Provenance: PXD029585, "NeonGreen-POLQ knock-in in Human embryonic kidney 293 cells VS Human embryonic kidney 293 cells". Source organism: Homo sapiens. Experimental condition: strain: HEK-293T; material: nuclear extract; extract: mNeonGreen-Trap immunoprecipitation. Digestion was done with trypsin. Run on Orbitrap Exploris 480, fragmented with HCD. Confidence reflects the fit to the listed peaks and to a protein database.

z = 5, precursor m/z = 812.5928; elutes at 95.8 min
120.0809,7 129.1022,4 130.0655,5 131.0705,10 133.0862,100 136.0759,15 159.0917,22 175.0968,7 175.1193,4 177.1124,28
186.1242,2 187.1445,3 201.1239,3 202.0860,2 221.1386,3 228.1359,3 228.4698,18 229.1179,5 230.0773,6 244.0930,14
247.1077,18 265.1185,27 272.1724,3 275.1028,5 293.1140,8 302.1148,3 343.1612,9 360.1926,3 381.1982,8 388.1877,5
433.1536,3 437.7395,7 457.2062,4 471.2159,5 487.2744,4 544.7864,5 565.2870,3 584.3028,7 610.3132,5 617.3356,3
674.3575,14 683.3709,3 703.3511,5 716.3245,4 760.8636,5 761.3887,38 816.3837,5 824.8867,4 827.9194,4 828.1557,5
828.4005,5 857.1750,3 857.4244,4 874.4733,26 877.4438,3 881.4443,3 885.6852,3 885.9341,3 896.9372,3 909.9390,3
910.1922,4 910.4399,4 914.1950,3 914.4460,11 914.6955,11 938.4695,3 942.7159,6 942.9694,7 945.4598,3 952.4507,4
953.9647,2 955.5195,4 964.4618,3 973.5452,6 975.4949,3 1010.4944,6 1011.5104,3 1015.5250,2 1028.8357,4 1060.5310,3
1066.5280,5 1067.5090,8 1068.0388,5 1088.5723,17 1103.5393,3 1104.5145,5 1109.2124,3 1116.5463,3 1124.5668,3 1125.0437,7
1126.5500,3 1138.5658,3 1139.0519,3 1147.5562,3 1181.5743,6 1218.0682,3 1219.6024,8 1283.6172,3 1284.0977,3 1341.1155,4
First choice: EYLDNVQLGHILEREGGWDSVQDWMDVLSGGEKQR (prob. 0.90)
Modified residues: none
Intensity explained: 43%
Bond coverage: 15 of 34
Labelled peaks:
y(7)	761.3887
a(2)	265.1185
y(8)	874.4733
imm W	159.0917
y(10)	1088.5723
imm Y	136.0759
y(6)	674.3575
int. EGG	244.0930
int. LDN	343.1612
y(11)	1219.6024
y(7) 2+	381.1982
b(2)	293.1140
y(8) 2+	437.7395
y(9)	973.5452
y(12) 2+	703.3511
y(14)-NH3 2+	816.3837
b(19)-NH3 2+	1104.5145
y(28) 3+	1066.5280
y(13) 2+	760.8636
y(11) 2+	610.3132
y(10) 2+	544.7864
b(2)-H2O	275.1028
b(3)-H2O	388.1877
y(14) 2+	824.8867
y(9) 2+	487.2744
y(1)	175.1193
y(27) 3+	1028.8357
int. DNVQ	457.2062
y(9)-H2O	955.5195
b(6)-H2O	716.3245
y(29) 3+	1109.2124
y(5)	617.3356
b(15)-NH3 2+	896.9372
int. DWM	433.1536
b(8)	975.4949
b(20)-H2O 2+	1147.5562
b(17)-NH3 2+	953.9647